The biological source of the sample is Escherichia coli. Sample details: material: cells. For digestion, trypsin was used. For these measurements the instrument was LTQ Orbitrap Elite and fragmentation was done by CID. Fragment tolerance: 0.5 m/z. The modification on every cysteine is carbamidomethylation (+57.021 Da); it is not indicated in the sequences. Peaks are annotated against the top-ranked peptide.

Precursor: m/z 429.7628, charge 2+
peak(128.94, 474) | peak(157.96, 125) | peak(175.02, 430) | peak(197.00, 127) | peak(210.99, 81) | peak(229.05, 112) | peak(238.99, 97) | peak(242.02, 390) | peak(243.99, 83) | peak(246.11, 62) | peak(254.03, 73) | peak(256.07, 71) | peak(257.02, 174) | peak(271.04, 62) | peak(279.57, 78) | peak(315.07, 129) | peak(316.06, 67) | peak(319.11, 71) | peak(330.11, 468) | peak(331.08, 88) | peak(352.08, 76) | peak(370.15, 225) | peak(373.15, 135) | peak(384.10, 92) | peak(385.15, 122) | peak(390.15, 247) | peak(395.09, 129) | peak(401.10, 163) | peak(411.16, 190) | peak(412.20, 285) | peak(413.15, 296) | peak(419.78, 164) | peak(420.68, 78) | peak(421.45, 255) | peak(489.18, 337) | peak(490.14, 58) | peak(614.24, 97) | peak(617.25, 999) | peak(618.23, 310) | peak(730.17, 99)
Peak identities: {"y1-NH3": 157.96, "y1": 175.02, "b2": 242.02, "y3": 319.11, "b3-H2O": 352.08, "b3": 370.15, "y7 2+ or y4-NH3": 373.15, "y4": 390.15, "y5": 489.18, "y5 isotope": 490.14, "y6": 617.25, "y6 isotope": 618.23}
Assignment: IKQVASGR [secure]
PTMs: none
Molecular formula: C36H67N13O11
Calculated monoisotopic mass: 857.5083 Da
Share of listed intensity explained: 45%
Bond coverage: 5 of 7
Protein: Glutamate synthase [NADPH] large chain (gltB, P09831)
Protein positions: 907-914
Protein's organism: Escherichia coli
Order taken from the database: I1-K2, S6-G7